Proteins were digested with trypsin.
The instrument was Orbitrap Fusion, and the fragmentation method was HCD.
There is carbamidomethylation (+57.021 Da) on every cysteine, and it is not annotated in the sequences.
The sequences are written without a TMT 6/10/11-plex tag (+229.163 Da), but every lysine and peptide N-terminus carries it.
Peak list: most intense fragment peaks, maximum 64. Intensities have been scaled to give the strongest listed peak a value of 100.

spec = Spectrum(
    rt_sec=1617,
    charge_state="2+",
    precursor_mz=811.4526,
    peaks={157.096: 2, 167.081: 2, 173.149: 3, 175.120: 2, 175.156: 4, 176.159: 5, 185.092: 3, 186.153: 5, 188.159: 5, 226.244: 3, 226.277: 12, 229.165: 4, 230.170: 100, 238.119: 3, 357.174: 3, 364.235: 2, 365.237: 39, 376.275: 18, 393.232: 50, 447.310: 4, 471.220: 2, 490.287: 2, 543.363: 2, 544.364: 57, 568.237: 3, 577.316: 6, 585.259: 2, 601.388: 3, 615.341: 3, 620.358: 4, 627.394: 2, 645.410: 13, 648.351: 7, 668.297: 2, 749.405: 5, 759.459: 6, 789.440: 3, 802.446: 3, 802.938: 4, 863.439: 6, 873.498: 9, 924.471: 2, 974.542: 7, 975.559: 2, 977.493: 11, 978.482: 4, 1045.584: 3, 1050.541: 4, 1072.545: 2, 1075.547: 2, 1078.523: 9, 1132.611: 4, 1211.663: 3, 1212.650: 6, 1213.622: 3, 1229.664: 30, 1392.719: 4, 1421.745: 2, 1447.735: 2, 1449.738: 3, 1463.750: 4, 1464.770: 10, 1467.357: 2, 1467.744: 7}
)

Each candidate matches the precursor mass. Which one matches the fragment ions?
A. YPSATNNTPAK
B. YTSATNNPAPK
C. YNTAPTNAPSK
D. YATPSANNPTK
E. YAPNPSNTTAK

Choice A, YPSATNNTPAK. How many b and y ions does each candidate match? 19 for A, 6 for B, 4 for C, 6 for D and 5 for E.

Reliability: 0.99
Peak labels: y(1) +K = 376.275 | y(2) +A = 447.310 | y(3) +P = 544.364 | y(4) +T = 645.410 | y(5) +N = 759.459 | y(6) +N = 873.498 | y(7) +T = 974.542 | y(8) +A = 1045.584 | y(9) +S = 1132.611 | y(10) +P = 1229.664 | y(10)^2+ = 615.341 | b(1) +Y = 393.232 | b(2) +P = 490.287 | b(3) +S = 577.316 | b(4) +A = 648.351 | b(5) +T = 749.405 | b(6) +N = 863.439 | b(7) +N = 977.493 | b(8) +T = 1078.523 | y(4)-18 = 627.394 | y(10)-18 = 1211.663 | y(10)-17 = 1212.650 | a(1) = 365.237 | a(4) = 620.358 | a(8) = 1050.541 | precursor-18^2+ = 802.446 | precursor-17^2+ = 802.938 | internal PS-28 = 157.096 | internal PS-18 = 167.081 | internal PS = 185.092 | internal PSAT = 357.174 | internal PSATN = 471.220 | internal PSATNN = 585.259 | tag ion = 230.170